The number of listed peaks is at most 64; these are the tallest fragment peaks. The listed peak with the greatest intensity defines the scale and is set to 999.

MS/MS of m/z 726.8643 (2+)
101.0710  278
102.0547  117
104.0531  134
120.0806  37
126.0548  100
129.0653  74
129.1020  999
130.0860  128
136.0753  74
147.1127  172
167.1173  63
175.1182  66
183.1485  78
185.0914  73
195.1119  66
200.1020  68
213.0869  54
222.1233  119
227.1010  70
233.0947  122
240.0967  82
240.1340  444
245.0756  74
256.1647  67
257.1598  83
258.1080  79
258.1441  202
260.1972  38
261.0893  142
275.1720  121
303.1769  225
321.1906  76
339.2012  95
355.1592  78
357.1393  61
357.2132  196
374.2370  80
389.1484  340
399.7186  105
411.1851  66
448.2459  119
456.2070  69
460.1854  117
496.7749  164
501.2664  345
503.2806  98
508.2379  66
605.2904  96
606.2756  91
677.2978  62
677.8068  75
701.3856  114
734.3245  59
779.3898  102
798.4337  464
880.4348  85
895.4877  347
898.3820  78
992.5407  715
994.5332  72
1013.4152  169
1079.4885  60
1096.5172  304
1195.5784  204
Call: EKVSETFEEVQK
Posterior probability: 99%
Mods: none | Precursor mass error: -0.2 ppm | Share of listed intensity explained: 40% | Neutral mass: 1451.714 Da | Order taken from the database: E1-K2, S4-E5, F7-E8
Ions assigned:
129.1020 → y1-H2O
240.1340 → b2-H2O
1096.5172 → y9
101.0710 → Q immonium
1195.5784 → y10
258.1441 → b2
357.2132 → b3
147.1127 → y1
130.0860 → y1-NH3
275.1720 → y2
102.0547 → a1
779.3898 → y6
503.2806 → y4
339.2012 → b3-H2O
880.4348 → y7
257.1598 → y2-H2O
374.2370 → y3
1079.4885 → b9
120.0806 → F immonium

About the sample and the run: Species of origin: Mytilus edulis. Experimental condition: material: digestive gland mitochondria; extract: phosphoprotein enrichment; treatment: hypoxia-reoxygenation (10 min anoxia, 15 min reoxygenation). Digestion of the proteins employed trypsin. Measured on Q Exactive.